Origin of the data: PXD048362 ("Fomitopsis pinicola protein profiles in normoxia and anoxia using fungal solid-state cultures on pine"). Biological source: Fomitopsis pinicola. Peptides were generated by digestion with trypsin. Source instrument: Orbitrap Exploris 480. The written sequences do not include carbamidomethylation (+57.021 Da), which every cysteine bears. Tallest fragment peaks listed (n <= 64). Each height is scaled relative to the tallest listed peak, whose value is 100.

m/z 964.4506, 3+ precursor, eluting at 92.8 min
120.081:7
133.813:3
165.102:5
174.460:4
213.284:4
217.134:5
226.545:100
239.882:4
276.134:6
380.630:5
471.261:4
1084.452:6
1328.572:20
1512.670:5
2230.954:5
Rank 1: FQNVFKENVGSEAIPFDFDCDWVK (prob. 60%)
Peak labels: 1328.572 is y10 | 120.081 is F immonium | 1084.452 is y8 | 276.134 is b2 | 1512.670 is y12